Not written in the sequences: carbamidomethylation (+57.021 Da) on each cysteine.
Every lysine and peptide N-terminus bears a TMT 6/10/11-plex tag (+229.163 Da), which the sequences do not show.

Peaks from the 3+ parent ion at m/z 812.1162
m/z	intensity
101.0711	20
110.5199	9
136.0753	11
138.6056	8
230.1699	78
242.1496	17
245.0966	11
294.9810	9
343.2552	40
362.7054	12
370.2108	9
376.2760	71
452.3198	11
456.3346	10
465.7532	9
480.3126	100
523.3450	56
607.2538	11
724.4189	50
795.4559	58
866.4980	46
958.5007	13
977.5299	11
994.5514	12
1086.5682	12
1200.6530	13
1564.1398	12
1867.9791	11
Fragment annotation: 101.0711 = imm Q; 136.0753 = imm Y; 230.1699 = tag ion; 242.1496 = QL internal; 245.0966 = PM[+15.9949] internal; 343.2552 = b1; 362.7054 = b4(2+); 370.2108 = QLQ internal; 376.2760 = y1; 452.3198 = a2; 480.3126 = b2; 523.3450 = y2; 607.2538 = PM[+15.9949]AYQ internal; 724.4189 = y4; 795.4559 = y5; 866.4980 = y6; 958.5007 = b6; 977.5299 = y7-NH3; 994.5514 = y7; 1086.5682 = b7
Possible identities:
  IHPM[+15.9949]AYQLQLQAASNFK, near certain, 99%
Modified residues: oxidation on M4
Monoisotopic mass: 2433.3244 Da
Mass error: +1.0 ppm
Observed mass: 2433.327 Da

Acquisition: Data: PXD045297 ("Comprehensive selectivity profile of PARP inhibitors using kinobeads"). The origin of the sample is Homo sapiens. Recorded for this sample: material: lysate mix of HEK293, K-562, HepG2 cells and placenta; method: kinobeads pull-down, TMT labelled. Digest: trypsin.